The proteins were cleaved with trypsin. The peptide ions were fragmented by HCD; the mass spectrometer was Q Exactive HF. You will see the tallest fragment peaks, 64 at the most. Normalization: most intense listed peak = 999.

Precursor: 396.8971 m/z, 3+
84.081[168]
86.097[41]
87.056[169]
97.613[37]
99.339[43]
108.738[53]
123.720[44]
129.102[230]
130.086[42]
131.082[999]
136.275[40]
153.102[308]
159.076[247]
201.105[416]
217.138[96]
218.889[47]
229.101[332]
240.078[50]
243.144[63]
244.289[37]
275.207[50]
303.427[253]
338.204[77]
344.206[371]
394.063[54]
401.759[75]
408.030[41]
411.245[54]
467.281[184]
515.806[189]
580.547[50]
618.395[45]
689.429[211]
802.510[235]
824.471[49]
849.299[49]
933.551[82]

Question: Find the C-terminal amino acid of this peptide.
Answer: Lysine, symbol K.

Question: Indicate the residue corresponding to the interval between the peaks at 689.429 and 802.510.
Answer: For a gap of 113.081, the match is leucine or isoleucine (L/I), with residue mass 113.084.

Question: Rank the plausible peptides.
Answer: SAPMLATNKKK
Confidence in the match: 99%

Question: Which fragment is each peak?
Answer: 84.081 -> Imm-K-NH3, 86.097 -> Imm-L/I, 87.056 -> Imm-N, 129.102 -> y1-H2O, 130.086 -> y1-NH3, 131.082 -> a2, 159.076 -> b2, 201.105 -> int(PM-CO), 229.101 -> int(PM), 243.144 -> int(NK), 275.207 -> y2, 344.206 -> y9(3+), 401.759 -> y7(2+), 467.281 -> y8(2+), 515.806 -> y9(2+), 618.395 -> y5, 689.429 -> y6, 802.510 -> y7, 933.551 -> y8